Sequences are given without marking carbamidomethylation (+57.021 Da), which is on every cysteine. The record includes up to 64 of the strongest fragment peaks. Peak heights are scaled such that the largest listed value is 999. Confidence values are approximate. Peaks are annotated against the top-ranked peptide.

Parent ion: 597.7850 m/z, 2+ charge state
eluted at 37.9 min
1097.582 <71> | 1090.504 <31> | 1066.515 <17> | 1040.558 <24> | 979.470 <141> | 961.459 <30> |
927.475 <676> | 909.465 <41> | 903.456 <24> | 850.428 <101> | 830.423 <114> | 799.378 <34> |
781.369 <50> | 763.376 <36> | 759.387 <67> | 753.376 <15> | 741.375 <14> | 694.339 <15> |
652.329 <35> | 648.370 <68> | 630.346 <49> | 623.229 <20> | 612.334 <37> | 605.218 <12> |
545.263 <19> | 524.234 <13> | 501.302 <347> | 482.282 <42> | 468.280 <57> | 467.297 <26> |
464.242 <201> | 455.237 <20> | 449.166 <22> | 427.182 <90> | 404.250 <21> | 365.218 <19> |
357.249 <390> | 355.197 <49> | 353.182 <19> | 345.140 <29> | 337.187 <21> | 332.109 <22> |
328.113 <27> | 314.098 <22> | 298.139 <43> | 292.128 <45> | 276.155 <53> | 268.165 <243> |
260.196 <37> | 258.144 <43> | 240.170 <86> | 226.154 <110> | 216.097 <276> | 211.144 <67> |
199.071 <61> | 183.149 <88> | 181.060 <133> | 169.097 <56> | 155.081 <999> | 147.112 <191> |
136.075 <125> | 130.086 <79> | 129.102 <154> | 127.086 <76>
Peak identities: y1 147.112; y2 260.196; y3 357.249; y5 648.370; y7 850.428; y8 979.470; b2 216.097; b3 345.140; y1-H2O 129.102; y1-NH3 130.086; y4-H2O 467.297; y4-NH3 468.280; y8-H2O 961.459; y9-NH3 1090.504; y9-H2O++ 545.263; b2-NH3 199.071; b3-NH3 328.113; internal ESD-H2O 314.098; internal ESD 332.109; immonium Y 136.075
Potential peptides:
1. SQESDYQPIK (prob. 0.99)
PTMs: none
Formula: C51H79N13O20
Calculated monoisotopic mass: 1193.5564 Da
Matched intensity: 31%
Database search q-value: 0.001
Protein's organism: Homo sapiens
Measured neutral mass: 1193.555 Da
Order not shown by the fragments: S1-Q2, S4-D5, Y6-Q7

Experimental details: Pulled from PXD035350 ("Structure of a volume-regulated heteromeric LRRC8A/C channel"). Organisms in this study: Homo sapiens and Mus musculus. The protease used was trypsin. Instrument = Orbitrap Exploris 480.